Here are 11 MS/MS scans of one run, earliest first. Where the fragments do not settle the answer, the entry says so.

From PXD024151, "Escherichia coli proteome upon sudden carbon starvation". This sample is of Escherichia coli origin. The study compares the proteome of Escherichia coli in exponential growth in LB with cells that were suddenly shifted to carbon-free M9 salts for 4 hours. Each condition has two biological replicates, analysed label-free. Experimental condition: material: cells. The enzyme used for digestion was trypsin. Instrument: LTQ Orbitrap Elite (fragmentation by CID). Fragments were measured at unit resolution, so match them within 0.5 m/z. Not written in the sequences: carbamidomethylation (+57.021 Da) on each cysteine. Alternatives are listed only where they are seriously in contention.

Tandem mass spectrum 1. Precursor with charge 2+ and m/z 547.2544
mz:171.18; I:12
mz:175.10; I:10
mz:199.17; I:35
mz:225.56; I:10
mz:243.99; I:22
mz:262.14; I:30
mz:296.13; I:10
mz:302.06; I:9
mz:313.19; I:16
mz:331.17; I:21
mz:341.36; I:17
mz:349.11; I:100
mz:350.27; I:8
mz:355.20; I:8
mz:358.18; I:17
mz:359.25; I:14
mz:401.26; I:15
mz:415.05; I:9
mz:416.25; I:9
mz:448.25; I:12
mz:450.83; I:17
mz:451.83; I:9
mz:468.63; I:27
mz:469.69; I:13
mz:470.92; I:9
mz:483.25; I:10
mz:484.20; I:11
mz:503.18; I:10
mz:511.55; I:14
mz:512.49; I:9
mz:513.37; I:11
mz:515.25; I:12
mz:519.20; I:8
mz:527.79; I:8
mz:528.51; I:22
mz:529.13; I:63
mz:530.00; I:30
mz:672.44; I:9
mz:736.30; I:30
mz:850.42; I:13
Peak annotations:
mz,ion
243.99,y2 +PK
358.18,y3 +N
736.30,b6
850.42,b7 +N
171.18,b2-H2O
Peptide candidates:
- STM[+15.9949]REDNPK, 0.90

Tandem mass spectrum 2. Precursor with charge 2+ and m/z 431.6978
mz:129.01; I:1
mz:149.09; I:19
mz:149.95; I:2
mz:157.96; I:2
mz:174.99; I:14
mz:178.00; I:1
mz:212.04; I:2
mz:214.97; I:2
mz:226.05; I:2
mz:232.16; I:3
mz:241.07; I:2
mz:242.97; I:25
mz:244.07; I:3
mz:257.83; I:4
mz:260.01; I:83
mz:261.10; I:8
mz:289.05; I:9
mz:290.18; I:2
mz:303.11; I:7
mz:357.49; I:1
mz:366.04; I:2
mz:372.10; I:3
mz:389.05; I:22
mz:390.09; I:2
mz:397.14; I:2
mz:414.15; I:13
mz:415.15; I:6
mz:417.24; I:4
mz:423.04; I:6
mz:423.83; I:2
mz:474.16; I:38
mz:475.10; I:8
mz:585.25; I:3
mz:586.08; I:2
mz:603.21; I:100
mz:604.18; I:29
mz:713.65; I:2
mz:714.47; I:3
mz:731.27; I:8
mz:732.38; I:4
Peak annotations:
mz,ion
174.99,y1 +R
289.05,y2 +N
417.24,y3 +Q
474.16,y4 +G
603.21,y5 +E
731.27,y6 +Q
260.01,b2 +MQ
389.05,b3 +E
157.96,y1-NH3
585.25,y5-H2O
242.97,b2-NH3
372.10,b3-NH3
232.16,a2
390.09,b3 isotope
475.10,y4 isotope
604.18,y5 isotope
732.38,y6 isotope
Peptide candidates:
- MQEGQNR, 0.99

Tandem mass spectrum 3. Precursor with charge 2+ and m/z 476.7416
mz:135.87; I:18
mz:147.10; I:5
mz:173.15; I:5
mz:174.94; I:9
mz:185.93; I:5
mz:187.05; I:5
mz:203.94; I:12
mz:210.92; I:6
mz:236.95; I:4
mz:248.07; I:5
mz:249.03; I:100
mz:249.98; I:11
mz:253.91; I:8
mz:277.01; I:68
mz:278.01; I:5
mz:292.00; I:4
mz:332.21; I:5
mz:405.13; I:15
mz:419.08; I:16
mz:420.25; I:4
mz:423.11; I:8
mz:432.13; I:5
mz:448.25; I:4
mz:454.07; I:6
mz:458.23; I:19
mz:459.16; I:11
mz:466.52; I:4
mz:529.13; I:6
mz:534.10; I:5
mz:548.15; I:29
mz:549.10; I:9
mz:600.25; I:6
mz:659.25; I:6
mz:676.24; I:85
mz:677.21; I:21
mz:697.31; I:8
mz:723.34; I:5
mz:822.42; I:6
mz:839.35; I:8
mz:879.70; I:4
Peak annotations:
mz,ion
147.10,y1 +K
203.94,y2 +G
332.21,y3 +Q
419.08,y4 +S
548.15,y5 +E
676.24,y6 +Q
839.35,y7 +Y
277.01,b2 +LY
405.13,b3 +Q
534.10,b4 +E
185.93,y2-H2O
187.05,y2-NH3
659.25,y6-NH3
249.03,a2
135.87,immonium Y
549.10,y5 isotope
677.21,y6 isotope
Peptide candidates:
- LYQESQGK, 0.99

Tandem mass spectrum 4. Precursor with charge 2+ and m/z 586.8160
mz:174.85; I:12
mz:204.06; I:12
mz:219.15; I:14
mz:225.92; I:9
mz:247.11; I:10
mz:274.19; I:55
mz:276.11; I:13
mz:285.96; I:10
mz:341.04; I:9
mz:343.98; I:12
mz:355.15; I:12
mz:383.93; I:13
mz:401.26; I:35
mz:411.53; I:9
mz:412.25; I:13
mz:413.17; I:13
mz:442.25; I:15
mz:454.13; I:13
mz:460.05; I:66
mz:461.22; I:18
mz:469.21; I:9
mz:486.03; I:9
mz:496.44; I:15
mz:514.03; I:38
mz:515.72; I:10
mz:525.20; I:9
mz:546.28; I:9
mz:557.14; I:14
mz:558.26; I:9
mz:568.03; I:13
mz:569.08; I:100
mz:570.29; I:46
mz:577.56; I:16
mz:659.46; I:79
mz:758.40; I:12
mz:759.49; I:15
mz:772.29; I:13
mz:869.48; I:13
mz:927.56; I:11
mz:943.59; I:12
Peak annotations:
mz,ion
276.11,y2 +EK
460.05,y4 +PS
659.46,y6 +AK
772.29,y7 +L
285.96,b3 +GLD
401.26,b4 +D
514.03,b5 +L
869.48,y8-H2O or a9
577.56,parent-H2O++
461.22,y4 isotope
Peptide candidates:
- GLDDLAKPSEK, 0.99

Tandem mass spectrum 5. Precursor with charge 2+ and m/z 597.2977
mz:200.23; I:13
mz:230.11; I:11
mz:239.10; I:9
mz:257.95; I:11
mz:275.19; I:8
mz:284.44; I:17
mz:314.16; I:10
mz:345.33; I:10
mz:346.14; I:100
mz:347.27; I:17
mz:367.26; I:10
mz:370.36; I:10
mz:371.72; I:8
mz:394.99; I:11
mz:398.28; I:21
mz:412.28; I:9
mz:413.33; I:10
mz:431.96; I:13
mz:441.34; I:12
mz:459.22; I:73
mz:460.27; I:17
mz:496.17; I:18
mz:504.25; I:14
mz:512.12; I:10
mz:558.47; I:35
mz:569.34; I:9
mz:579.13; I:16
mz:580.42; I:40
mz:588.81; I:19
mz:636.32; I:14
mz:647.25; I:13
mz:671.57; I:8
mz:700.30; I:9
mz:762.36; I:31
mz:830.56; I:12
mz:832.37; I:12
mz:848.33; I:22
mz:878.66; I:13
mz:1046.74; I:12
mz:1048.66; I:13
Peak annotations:
mz,ion
275.19,y2 +QK
346.14,y3 +A
459.22,y4 +I
558.47,y5 +V
762.36,y7 +GF
496.17,y9++ +ND
431.96,b4
636.32,b6 +GF
848.33,b8 +VI
460.27,y4 isotope
Peptide candidates:
- DSNDGFVIAQK, 0.99

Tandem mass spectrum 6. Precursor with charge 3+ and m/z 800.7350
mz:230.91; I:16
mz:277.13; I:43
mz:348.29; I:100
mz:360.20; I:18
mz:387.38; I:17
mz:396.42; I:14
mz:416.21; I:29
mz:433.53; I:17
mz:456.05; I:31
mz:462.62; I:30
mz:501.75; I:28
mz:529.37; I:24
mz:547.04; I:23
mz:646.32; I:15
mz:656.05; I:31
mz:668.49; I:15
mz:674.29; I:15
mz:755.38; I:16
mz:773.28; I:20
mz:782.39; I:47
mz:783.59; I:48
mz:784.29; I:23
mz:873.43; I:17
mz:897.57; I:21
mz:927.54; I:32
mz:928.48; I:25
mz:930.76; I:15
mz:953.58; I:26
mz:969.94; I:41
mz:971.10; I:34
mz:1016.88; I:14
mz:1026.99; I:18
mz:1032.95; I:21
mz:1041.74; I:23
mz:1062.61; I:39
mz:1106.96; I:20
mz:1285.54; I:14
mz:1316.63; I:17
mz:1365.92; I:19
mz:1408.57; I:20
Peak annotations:
mz,ion
433.53,y12+++
755.38,y14++ +VI
1026.99,y18++
1062.61,y19++ +A
277.13,b2 +FE
348.29,b3 +A
873.43,b7-H2O
Peptide candidates:
- FEAYGWHVIRDIDGHDAASIK, 0.60
- IYALPEMSEEDGYKVADLEVK at M+1, 0.10
- something else, 0.30
The fragments do not clearly separate these candidates.

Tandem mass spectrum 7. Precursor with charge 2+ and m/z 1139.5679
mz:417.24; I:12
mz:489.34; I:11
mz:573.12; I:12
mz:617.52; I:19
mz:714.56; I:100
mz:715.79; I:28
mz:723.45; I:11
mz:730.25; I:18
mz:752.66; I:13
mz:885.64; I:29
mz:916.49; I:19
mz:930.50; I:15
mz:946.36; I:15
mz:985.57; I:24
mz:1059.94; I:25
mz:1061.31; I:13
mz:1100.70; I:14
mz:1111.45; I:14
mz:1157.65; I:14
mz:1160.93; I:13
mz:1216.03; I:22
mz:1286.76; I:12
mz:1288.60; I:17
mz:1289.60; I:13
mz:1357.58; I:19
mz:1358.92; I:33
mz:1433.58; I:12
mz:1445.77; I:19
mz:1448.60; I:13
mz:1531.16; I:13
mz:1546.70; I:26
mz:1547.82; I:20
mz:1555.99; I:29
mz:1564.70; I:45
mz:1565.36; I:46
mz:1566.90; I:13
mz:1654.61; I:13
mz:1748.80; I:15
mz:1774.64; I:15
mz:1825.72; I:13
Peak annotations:
mz,ion
617.52,y5
714.56,y6 +P
985.57,y9 +TGL
1100.70,y10 +D
1286.76,y12 +AD
1357.58,y13 +A
1564.70,b16
1433.58,b15-H2O
1546.70,b16-H2O
Peptide candidates:
- ASTTMDVQSAADDTGLPMLVVR, 0.90

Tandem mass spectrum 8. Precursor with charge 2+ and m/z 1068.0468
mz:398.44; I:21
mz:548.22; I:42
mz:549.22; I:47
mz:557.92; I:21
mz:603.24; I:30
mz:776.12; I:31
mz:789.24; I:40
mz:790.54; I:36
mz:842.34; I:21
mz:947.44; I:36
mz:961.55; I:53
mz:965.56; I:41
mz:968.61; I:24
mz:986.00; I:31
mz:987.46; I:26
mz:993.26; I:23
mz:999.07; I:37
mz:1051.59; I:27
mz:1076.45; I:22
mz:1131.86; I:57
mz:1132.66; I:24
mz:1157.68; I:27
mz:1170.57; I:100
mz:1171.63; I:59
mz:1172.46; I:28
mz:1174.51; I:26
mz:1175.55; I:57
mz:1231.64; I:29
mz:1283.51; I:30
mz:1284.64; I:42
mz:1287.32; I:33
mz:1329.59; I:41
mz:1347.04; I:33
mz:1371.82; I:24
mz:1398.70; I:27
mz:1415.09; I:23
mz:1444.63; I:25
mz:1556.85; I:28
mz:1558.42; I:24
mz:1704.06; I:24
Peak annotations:
mz,ion
548.22,y4
789.24,y7 +GLA
1170.57,y11
1283.51,y12 +L
1556.85,y15 +DSA
1704.06,y16 +F
965.56,b9
947.44,b9-H2O
1171.63,y11 isotope
Peptide candidates:
- SQSEFDSALPNGIGLAPYLR, 0.90

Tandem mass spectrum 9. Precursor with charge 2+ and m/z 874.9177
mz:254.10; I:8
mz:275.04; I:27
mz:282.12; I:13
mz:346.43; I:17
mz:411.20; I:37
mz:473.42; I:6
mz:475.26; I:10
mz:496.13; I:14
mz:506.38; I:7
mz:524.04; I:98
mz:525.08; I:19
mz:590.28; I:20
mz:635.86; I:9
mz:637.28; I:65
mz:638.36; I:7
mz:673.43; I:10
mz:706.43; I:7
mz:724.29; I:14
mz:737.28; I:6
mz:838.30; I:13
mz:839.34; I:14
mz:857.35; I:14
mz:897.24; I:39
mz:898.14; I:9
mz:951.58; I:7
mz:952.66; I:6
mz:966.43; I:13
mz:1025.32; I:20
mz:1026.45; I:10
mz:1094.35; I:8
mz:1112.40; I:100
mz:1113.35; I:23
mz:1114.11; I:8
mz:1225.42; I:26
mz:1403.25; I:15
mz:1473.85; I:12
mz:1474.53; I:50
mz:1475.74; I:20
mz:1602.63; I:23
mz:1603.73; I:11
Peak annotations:
mz,ion
275.04,y2 +KQ
475.26,y4 +EA
590.28,y5 +D
737.28,y6 +F
897.24,y7 +C
1025.32,y8 +Q
1112.40,y9 +S
1225.42,y10 +I
282.12,b3 +[-17.0265]-QGL
411.20,b4 +E
524.04,b5 +I
637.28,b6 +I
724.29,b7 +S
1474.53,b13
1602.63,b14 +K
1094.35,y9-H2O
706.43,b7-H2O
254.10,a3
496.13,a5
525.08,b5 isotope
638.36,b6 isotope
898.14,y7 isotope
1026.45,y8 isotope
1113.35,y9 isotope
1603.73,b14 isotope
Peptide candidates:
- [-17.0265]-QGLEIISQCFDEAKQ, 0.99

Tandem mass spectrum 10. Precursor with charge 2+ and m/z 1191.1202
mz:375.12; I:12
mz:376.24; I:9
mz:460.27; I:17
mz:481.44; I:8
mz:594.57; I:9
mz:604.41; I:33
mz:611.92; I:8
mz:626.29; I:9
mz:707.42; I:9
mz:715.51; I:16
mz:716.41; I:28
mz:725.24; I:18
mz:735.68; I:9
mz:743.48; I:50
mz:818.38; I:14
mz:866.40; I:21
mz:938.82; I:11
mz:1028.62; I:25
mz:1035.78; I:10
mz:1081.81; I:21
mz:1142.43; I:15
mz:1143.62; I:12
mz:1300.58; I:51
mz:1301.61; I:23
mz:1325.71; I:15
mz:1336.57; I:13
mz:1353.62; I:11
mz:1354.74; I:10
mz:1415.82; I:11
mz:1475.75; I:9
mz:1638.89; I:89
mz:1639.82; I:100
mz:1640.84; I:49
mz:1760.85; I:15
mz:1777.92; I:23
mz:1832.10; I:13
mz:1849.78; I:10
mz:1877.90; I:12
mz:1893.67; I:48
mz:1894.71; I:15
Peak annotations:
mz,ion
604.41,y6
818.38,y8 +TI
1028.62,y10 +PL
1142.43,y11 +N
1300.58,y13 +GT
707.42,y14++ +L
1638.89,y16 +PQ
1893.67,y19 +PSA
375.12,b3 +MGW
743.48,b7
1081.81,b10 +PQL
1353.62,b13 +GTN
1777.92,b17
725.24,b7-H2O
1336.57,b13-NH3
1760.85,b17-NH3
460.27,a4
715.51,a7
1325.71,a13
1877.90,a19
1143.62,y11 isotope
1301.61,y13 isotope
1354.74,b13 isotope
1639.82,y16 isotope
1894.71,y19 isotope
Peptide candidates:
- MGWLPSAPQLGTNPLTIAGEAEK, 0.90

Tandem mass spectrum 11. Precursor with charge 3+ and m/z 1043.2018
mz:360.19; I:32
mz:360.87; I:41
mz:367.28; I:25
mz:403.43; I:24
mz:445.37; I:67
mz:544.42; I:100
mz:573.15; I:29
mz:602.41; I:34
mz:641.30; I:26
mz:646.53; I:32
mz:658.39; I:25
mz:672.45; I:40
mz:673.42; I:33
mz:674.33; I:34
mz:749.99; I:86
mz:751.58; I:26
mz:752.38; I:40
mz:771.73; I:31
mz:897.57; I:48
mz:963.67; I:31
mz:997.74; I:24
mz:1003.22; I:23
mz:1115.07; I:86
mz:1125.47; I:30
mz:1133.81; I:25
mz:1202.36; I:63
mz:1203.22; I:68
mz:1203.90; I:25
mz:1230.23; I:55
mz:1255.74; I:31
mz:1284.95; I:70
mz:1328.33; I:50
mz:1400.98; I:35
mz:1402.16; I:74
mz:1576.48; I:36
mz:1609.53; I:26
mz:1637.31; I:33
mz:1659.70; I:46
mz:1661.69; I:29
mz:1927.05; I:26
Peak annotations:
mz,ion
602.41,y5
1284.95,y10
963.67,y17++
1328.33,y24++
360.19,b3 +VPY
544.42,b5 +IA
672.45,b6 +Q
1133.81,b21++
Peptide candidates:
- VPYIAQVMNDAPAVASTDYMKLFAEQVR, 0.90